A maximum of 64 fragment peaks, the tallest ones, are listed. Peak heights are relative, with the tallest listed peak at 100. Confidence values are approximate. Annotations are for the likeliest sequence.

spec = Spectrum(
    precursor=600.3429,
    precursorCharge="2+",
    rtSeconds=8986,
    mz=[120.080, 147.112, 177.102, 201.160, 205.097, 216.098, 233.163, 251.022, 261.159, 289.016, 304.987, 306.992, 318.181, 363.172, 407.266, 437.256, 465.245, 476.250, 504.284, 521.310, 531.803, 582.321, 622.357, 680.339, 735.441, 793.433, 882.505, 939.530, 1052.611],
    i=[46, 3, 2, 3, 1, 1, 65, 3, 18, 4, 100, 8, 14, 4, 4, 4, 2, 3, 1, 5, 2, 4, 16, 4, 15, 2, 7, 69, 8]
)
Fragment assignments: 939.53 y8, 233.16 a2, 120.08 imm F, 261.16 b2, 622.36 y5, 735.44 y6, 318.18 b3, 1052.61 y9, 882.51 y7, 521.31 y4, 407.27 y3, 437.26 a4, 476.25 int FITN, 147.11 y1, 177.10 int GF-CO, 793.43 b7, 465.25 b4, 216.10 int TN, 504.28 y4-NH3, 205.10 int GF
Matches: {"FLGFITNFLK": "secure"}
Mods: none
Chemical formula: C61H90N12O13
Theoretical neutral mass: 1198.6750 Da
Explained intensity: 68%
Bond coverage: 8 of 9
Protein match: glutathione transferase (HPBE_LOCUS24665, A0A183GPP6)
Residues: 143-152
Protein's organism: Heligmosomoides polygyrus
Measured neutral mass: 1198.671 Da

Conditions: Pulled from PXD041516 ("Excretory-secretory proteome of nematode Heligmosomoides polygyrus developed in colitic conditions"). Sample source (organism): Heligmosomoides polygyrus bakeri. Conditions of this sample: material: excretory-secretory products; time: L4 stage (6 days post infection). Proteins were subjected to digestion with trypsin. Instrument for these spectra: LTQ Orbitrap Elite.